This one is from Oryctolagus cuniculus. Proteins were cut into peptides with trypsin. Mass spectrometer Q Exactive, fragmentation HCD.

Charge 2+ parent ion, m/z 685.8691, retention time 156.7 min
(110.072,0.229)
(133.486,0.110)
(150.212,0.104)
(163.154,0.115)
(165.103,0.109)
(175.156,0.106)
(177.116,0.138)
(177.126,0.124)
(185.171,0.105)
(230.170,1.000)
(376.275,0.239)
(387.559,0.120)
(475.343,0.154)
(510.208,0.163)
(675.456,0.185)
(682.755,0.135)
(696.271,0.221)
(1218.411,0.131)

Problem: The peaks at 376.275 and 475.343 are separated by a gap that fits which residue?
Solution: With a residue mass of 99.068, valine (V) matches the gap of 99.068.

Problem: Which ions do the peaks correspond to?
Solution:
376.275	y1 +K[TMT6plex]
475.343	y2 +V
675.456	y4 +TV
510.208	b2 +[TMT6plex]-C[Methylthio]M
696.271	b4 +AD
230.170	whole tag

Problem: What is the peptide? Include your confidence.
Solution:
- [TMT6plex]-C[Methylthio]MADTVVK[TMT6plex] (0.99)

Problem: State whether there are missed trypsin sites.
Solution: It has none.

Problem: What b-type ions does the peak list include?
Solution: b2 and b4.

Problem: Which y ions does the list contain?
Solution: y1, y2 and y4.